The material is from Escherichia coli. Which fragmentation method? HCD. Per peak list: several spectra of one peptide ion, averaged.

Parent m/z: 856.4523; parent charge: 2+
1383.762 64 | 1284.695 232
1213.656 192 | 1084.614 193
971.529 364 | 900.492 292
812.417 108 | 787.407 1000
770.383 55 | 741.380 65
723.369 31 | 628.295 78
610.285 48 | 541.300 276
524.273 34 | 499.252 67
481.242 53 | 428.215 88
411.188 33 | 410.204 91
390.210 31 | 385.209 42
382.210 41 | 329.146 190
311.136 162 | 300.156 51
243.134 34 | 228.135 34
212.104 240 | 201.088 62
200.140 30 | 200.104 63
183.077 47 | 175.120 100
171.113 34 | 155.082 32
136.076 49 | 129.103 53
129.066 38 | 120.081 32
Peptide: EAQVAELAIPTAQSQR
Confidence in the match: firm
Could also be: none close
Calculated monoisotopic mass: 1710.8901 Da
Annotation: 787.41 y(7), 971.53 y(9), 900.49 y(8), 1284.70 y(12), 1084.61 y(10), 1213.66 y(11), 329.15 b(3), 311.14 b(3)-H2O, 812.42 b(8), 175.12 y(1), 410.20 b(4)-H2O, 428.22 b(4), 628.30 b(6), 499.25 b(5), 741.38 b(7), 1383.76 y(13), 200.10 internal-AQ, 201.09 b(2), 770.38 y(7)-NH3, 481.24 b(5)-H2O, 300.16 internal-VAE, 610.29 b(6)-H2O, 183.08 b(2)-H2O, 385.21 internal-AELA, 228.14 internal-QV, 171.11 internal-VA, 243.13 internal-EL, 411.19 b(4)-NH3, 390.21 y(3), 723.37 b(7)-H2O, 200.14 internal-QV-CO